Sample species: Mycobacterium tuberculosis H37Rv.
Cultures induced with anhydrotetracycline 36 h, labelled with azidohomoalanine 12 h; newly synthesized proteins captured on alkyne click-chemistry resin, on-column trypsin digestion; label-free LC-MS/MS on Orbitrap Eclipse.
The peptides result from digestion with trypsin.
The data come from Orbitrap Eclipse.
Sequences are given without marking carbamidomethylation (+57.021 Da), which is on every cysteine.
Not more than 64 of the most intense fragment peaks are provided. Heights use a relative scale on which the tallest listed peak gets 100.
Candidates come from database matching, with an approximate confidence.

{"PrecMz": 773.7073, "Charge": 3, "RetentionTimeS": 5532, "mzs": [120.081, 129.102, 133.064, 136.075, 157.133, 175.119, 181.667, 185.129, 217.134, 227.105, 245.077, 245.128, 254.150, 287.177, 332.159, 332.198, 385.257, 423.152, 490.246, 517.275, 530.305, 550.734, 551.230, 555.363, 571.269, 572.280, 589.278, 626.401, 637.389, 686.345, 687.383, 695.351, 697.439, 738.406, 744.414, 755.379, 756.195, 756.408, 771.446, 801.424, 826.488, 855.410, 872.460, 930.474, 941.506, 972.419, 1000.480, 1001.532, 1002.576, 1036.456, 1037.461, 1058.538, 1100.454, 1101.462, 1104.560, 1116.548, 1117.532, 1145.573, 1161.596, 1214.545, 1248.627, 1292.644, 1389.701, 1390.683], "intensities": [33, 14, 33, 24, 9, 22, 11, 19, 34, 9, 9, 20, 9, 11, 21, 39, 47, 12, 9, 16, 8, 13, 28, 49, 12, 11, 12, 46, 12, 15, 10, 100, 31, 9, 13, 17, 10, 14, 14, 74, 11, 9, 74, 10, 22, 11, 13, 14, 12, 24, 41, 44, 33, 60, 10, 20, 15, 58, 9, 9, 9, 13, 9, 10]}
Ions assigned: 175.119 = y1 +R, 385.257 = y3 +PL, 555.363 = y5 +GI, 626.401 = y6 +A, 697.439 = y7 +A, 826.488 = y8 +E, 941.506 = y9 +D, 1104.560 = y10 +Y, 1161.596 = y11 +G, 1248.627 = y12 +S, 972.419 = b9, 254.150 = b3-18, 423.152 = int(SGYD), 136.075 = Imm-Y
Best candidate: ASLNDQDLDVSGYDEAAGIPLR
Assignment confidence: very high
PTMs: none
Chemical formula: C98H155N27O38
Calculated mass: 2318.1026 Da
Mass error: -1.1 ppm
Intensity explained: 22%
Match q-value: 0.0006
Precursor neutral mass: 2318.100 Da
Order not fixed by the main ion series: A1-D9, G18-I19, P20-L21
Further peaks fit a co-eluting peptide: GVPFSWAGGGISGPTR (2+, m/z 773.40): 517.275 = y5, 687.383 = y7, 801.424 = y9, 872.460 = y10, 1058.538 = y11, 1116.548 = b12, 1145.573 = y12, 1292.644 = y13, 1389.701 = y14